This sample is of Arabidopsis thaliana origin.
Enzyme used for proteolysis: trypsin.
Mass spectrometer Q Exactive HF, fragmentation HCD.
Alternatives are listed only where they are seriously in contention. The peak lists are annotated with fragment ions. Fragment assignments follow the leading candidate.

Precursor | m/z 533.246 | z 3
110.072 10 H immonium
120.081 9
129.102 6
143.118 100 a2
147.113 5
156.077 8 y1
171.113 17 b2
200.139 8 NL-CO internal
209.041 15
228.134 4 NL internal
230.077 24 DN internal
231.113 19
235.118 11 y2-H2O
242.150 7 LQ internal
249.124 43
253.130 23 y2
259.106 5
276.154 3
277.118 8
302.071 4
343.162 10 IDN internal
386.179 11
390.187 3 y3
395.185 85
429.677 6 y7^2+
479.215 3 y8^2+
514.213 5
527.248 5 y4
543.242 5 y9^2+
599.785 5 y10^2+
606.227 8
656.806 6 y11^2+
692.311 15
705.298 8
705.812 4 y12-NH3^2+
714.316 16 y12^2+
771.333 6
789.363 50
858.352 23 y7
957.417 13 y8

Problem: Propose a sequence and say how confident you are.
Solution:
  GIDNLQVSDEHHPH	90%

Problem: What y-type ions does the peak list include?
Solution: y1, y2, y3, y4, y7, y8, y9, y10, y11 and y12.

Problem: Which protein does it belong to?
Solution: Casein kinase 1-like protein 1 (CKL1, P42158), residues 437 to 450; the same sequence is also encoded elsewhere (other genes: 1).